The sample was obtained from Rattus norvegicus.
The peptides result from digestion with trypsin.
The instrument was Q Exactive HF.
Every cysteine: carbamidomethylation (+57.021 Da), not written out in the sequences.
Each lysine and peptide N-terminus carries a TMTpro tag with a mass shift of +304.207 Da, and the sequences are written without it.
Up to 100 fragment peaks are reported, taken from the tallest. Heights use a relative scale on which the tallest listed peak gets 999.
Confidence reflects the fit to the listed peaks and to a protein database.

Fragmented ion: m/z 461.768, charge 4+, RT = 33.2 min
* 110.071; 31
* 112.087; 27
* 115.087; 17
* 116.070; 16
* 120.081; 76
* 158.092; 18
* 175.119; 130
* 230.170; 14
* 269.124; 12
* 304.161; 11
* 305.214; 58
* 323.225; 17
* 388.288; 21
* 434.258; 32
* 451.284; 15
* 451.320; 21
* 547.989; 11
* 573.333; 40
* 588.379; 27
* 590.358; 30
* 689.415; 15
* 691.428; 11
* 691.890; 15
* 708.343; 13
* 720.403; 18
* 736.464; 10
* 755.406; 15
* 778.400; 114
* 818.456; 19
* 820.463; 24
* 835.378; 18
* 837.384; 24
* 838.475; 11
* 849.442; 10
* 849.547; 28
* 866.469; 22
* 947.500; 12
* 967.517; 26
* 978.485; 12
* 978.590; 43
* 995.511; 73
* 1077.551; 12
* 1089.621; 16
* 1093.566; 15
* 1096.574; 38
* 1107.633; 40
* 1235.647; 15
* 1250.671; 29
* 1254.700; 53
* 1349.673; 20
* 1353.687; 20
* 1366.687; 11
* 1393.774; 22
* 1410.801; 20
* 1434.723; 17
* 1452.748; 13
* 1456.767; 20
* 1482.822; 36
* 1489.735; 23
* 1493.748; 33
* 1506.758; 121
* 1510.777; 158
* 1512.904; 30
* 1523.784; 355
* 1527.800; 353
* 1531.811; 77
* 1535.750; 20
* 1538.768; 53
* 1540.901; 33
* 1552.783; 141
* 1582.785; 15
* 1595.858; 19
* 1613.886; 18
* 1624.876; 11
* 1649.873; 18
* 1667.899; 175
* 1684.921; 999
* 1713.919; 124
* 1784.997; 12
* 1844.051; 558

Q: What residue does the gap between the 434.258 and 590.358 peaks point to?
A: Gap of 156.100 observed, consistent with residue mass 156.101 for arginine (R).

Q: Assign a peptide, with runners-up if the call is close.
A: ERFEEIKER
Match probability: 0.99

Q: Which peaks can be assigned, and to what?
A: 175.119 y1, 304.161 y2, 736.464 y3, 849.547 y4, 978.590 y5, 1107.633 y6, 1254.700 y7, 1410.801 y8, 434.258 b1, 590.358 b2, 866.469 b4, 995.511 b5, 1540.901 b7, 158.092 y1-NH3, 1089.621 y6-H2O, 1393.774 y8-NH3, 573.333 b2-NH3, 720.403 b3-NH3, 849.442 b4-NH3, 978.485 b5-NH3, 838.475 a4, 967.517 a5, 1512.904 a7, 1844.051 precursor, 112.087 Imm-R-NH3, 120.081 Imm-F, 305.214 cleaved tag

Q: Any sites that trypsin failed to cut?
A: The count is 2, after R2 and K7.

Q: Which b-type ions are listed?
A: b1, b2, b4, b5 and b7.